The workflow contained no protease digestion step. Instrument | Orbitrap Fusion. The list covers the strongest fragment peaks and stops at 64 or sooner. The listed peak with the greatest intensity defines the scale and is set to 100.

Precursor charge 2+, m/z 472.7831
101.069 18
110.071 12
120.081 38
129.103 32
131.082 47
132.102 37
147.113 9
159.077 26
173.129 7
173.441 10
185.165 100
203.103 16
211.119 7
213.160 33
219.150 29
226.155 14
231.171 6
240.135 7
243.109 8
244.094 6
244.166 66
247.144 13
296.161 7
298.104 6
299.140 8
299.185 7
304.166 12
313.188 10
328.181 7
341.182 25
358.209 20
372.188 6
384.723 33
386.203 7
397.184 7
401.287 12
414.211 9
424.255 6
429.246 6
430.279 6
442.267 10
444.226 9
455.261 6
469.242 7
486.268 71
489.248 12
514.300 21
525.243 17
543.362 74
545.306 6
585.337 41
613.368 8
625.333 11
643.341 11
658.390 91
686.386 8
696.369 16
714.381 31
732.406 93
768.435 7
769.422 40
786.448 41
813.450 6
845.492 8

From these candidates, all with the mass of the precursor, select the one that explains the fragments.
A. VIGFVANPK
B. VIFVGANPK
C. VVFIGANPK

B: VIFVGANPK.

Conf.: 0.99
Identified fragments:
120.08,Imm-F
129.10,y1-H2O
147.11,y1
185.17,a2
213.16,b2
226.16,y2-H2O
243.11,internal-GAN
244.17,y2
304.17,internal-FVG
341.18,y3-NH3
358.21,y3
429.25,y4
469.24,y5-NH3
486.27,y5
585.34,y6
732.41,y7
845.49,y8